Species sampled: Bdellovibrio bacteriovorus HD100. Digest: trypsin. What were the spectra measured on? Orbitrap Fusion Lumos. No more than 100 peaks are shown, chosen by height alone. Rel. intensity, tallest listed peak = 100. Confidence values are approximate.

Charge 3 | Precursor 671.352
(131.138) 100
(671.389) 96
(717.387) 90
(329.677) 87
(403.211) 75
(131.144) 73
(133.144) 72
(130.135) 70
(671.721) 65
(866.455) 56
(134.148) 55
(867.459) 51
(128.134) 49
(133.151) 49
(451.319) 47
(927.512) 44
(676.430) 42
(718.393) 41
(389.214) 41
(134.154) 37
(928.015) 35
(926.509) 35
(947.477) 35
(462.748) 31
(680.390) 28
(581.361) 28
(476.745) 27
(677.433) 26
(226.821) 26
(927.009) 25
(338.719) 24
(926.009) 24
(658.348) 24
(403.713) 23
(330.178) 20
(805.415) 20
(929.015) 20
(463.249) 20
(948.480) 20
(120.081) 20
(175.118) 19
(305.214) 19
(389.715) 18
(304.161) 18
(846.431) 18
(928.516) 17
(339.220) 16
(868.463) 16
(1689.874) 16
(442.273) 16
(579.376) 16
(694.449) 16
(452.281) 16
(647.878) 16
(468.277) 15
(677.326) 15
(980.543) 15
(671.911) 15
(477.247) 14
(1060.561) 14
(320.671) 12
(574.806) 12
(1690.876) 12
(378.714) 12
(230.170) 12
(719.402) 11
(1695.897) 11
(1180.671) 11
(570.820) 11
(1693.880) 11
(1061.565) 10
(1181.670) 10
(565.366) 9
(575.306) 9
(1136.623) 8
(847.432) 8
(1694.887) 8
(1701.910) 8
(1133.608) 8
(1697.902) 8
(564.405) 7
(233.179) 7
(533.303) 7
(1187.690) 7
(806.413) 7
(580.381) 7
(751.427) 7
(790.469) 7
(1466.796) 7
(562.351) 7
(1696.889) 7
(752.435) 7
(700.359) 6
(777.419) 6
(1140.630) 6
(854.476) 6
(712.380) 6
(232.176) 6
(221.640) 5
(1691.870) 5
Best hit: [+304.2071]-HTDFFLTEPSSSALR [99%]
Modified residues: a TMTpro tag on the N-terminus; Backbone bonds with an ion: 9 of 14; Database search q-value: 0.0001; Protein: Glutathionylspermidine synthase pre-ATP-grasp-like domain-containing protein (Bd3526, Q6MHL5); Position in protein: 206-220; Taxon: Bdellovibrio bacteriovorus; Measured neutral mass: 2011.034 Da; Residues the ladder does not order: T2-D3, P9-S10, S11-L14
Peak identities: 175.118 y1 +R; 533.303 y5; 717.387 y7 +PS; 846.431 y8 +E; 947.477 y9 +T; 1060.561 y10 +L; 442.273 b1 +[+304.2071]-H; 221.640 b1^2+; 658.348 b3 +TD; 329.677 b3^2+; 805.415 b4 +F; 403.211 b4^2+; 476.745 b5^2+ +F; 700.359 y7-17; 320.671 b3-18^2+; 574.806 b7-18^2+; 777.419 a4; 120.081 F immonium; 305.214 cleaved tag; 128.134 reporter ion; 130.135 reporter ion; 131.138 reporter ion; 131.144 reporter ion; 133.144 reporter ion; 133.151 reporter ion; 134.148 reporter ion; 134.154 reporter ion; 330.178 b3^2+ M+1; 403.713 b4^2+ M+1; 477.247 b5^2+ M+1; 575.306 b7-18^2+ M+1; 718.393 y7 M+1; 719.402 y7 M+2; 806.413 b4 M+1; 847.432 y8 M+1; 948.480 y9 M+1; 1061.565 y10 M+1
Probably co-isolated: [+304.2071]-FLDADIQNNPQK[+304.2071] [z=3] - 451.319 y1; 565.366 b2; 579.376 y2; 676.430 y3; 680.390 b3; 751.427 b4; 790.469 y4; 866.455 b5